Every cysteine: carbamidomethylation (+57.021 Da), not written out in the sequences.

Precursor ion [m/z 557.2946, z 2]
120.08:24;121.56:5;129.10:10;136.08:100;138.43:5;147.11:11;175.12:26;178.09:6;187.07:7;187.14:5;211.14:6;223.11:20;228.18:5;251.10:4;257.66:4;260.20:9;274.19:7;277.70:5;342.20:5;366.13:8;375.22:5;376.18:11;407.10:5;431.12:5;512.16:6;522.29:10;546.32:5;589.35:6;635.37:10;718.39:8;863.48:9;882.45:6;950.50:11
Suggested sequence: YSDILFDLK, probability 99%
Elemental formula: C53H80N10O16 | Calculated monoisotopic mass: 1112.5754 Da | Mass error: -0.7 ppm | Bonds covered: 8 of 8 | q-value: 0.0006 | Precursor neutral mass: 1112.575 Da
Marked peaks:
120.08:24 "Imm-F";121.56:5 "?";129.10:10 "y1-H2O";136.08:100 "Imm-Y";138.43:5 "?";147.11:11 "y1";175.12:26 "?";178.09:6 "?";187.07:7 "?";187.14:5 "?";211.14:6 "?";223.11:20 "a2";228.18:5 "?";251.10:4 "b2";257.66:4 "?";260.20:9 "y2";274.19:7 "?";277.70:5 "?";342.20:5 "internal DIL";366.13:8 "b3";375.22:5 "y3";376.18:11 "internal LFD";407.10:5 "?";431.12:5 "?";512.16:6 "?";522.29:10 "y4";546.32:5 "?";589.35:6 "?";635.37:10 "y5";718.39:8 "?";863.48:9 "y7";882.45:6 "?";950.50:11 "y8"

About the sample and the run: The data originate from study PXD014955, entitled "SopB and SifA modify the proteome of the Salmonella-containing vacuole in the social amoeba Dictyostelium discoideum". The study's record names Dictyostelium discoideum and Salmonella enterica subsp. enterica serovar Typhimurium str. 14028S. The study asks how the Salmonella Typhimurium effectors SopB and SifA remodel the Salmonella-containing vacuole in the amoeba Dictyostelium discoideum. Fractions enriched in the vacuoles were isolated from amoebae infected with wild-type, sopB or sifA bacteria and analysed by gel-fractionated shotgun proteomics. Sample details: fraction: gel slice 4. Peptides were generated by digestion with trypsin. Mass spectrometer: Q Exactive. Fragmentation method: HCD.